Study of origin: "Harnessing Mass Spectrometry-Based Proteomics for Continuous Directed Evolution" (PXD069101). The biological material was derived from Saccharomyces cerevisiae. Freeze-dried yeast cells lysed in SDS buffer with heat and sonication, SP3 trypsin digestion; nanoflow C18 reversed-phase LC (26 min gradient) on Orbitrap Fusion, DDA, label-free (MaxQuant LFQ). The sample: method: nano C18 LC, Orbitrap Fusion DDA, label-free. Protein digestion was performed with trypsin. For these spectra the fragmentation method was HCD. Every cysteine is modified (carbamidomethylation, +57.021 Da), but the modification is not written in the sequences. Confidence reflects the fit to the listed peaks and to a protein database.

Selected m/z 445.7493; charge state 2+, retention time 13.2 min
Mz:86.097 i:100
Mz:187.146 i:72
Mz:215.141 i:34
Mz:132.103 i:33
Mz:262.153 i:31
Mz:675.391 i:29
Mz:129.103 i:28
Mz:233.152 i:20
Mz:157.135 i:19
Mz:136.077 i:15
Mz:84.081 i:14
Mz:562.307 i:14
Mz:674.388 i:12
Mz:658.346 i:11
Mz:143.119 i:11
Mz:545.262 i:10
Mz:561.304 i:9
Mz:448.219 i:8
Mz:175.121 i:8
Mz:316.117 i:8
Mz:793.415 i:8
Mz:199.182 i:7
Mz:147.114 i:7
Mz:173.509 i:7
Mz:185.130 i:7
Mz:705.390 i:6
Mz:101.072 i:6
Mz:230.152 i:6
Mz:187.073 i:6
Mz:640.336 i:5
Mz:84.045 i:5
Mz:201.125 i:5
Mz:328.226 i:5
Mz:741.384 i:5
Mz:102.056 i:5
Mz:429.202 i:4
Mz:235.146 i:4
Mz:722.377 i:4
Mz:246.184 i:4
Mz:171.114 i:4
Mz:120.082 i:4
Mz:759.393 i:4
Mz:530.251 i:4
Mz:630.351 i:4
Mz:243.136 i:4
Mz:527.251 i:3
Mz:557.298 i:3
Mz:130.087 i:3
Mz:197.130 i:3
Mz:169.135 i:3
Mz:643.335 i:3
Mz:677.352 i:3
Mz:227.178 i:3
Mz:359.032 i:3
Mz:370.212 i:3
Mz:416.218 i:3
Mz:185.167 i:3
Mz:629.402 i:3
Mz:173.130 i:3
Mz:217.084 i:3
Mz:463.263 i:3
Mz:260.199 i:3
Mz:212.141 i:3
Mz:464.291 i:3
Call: LSQSLETL
Match confidence: 50%
Could also be: LSQSELTL - 35%; TKGEELTL - 10%
Neutral mass: 889.484 Da
Assignments (best match): 132.10: y1 +L | 233.15: y2 +T | 562.31: y5 +SLE | 201.13: b2 +LS | 416.22: b4 +QS | 658.35: b6 +LE | 759.39: b7 +T | 215.14: y2-H2O | 640.34: b6-H2O | 741.38: b7-H2O | 173.13: a2 | 630.35: a6 | 84.05: imm(E-H2O) | 86.10: imm(L/I) | 101.07: imm(Q) | 102.06: imm(E)